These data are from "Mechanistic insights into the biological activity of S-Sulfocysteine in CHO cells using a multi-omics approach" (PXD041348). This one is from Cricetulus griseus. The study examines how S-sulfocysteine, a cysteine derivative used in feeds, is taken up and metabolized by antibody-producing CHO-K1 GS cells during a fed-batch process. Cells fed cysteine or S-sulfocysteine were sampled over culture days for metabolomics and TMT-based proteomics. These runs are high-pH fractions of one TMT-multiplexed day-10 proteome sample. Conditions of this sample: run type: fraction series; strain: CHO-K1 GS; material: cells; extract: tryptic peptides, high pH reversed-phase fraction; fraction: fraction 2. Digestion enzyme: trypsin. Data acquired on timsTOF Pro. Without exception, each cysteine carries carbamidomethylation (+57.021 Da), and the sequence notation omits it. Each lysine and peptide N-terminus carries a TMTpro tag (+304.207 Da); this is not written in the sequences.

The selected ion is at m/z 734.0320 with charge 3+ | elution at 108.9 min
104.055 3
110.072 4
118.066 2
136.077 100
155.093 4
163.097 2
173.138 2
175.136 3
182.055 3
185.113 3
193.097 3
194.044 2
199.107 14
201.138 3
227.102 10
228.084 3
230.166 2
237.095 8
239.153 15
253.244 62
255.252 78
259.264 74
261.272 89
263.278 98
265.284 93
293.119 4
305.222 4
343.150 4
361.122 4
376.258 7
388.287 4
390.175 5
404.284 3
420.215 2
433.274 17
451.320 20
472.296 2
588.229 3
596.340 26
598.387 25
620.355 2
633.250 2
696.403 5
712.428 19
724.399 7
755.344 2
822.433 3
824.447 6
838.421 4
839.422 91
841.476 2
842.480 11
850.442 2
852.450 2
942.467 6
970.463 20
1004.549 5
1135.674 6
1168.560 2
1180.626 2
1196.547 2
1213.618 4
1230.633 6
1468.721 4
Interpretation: AGYQDMPEYENFK (99%)
Modified residues: only the fixed ones; Chemical formula: C87[13C]14H148N18[15N]4O30S; Calculated monoisotopic mass: 2199.0804 Da; Precursor error: -2.8 ppm; Measured neutral mass: 2199.074 Da
Explained peaks:
104.055 3 [immonium M]
110.072 4 [none]
118.066 2 [none]
136.077 100 [immonium Y]
155.093 4 [none]
163.097 2 [none]
173.138 2 [none]
175.136 3 [none]
182.055 3 [none]
185.113 3 [none]
193.097 3 [none]
194.044 2 [none]
199.107 14 [none]
201.138 3 [none]
227.102 10 [none]
228.084 3 [none]
230.166 2 [none]
237.095 8 [none]
239.153 15 [none]
253.244 62 [none]
255.252 78 [none]
259.264 74 [none]
261.272 89 [none]
263.278 98 [none]
265.284 93 [none]
293.119 4 [none]
305.222 4 [none]
343.150 4 [none]
361.122 4 [none]
376.258 7 [b1]
388.287 4 [none]
390.175 5 [none]
404.284 3 [none]
420.215 2 [none]
433.274 17 [b2]
451.320 20 [y1]
472.296 2 [none]
588.229 3 [none]
596.340 26 [b3]
598.387 25 [y2]
620.355 2 [none]
633.250 2 [int(PEYEN)]
696.403 5 [a4]
712.428 19 [y3]
724.399 7 [b4]
755.344 2 [none]
822.433 3 [none]
824.447 6 [y4-NH3]
838.421 4 [none]
839.422 91 [b5]
841.476 2 [y4]
842.480 11 [none]
850.442 2 [none]
852.450 2 [none]
942.467 6 [a6]
970.463 20 [b6]
1004.549 5 [y5]
1135.674 6 [none]
1168.560 2 [a8]
1180.626 2 [none]
1196.547 2 [b8]
1213.618 4 [y7-NH3]
1230.633 6 [y7]
1468.721 4 [none]